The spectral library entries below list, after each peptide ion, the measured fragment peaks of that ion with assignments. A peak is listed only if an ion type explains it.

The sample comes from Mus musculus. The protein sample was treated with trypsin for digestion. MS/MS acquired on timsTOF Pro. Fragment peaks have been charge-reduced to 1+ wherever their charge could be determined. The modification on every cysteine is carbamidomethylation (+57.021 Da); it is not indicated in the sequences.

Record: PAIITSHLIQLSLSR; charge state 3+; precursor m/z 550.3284
BEGIN PEAKS
* 282.182 / 10 = b3
* 360.703 / 19 = b7++
* 439.227 / 10 = internal-ITSH
* 462.266 / 25 = y4
* 473.790 / 5 = b9++
* 575.351 / 39 = y5
* 686.388 / 8 = y6-NH3
* 702.393 / 11 = b7-H2O
* 703.409 / 81 = y6
* 720.403 / 13 = b7
* 816.491 / 70 = y7
* 833.486 / 19 = b8
* 929.577 / 39 = y8
* 1046.634 / 6 = a10
* 1066.633 / 24 = y9
* 1074.630 / 14 = b10
* 1153.665 / 22 = y10
* 1254.714 / 37 = y11
* 1274.744 / 5 = b12
* 1350.779 / 15 = y12-NH3
* 1367.796 / 71 = y12
* 1480.881 / 80 = y13
* 1551.919 / 73 = y14
* 1648.969 / 100 = prec
END PEAKS
Chance of being right: 99%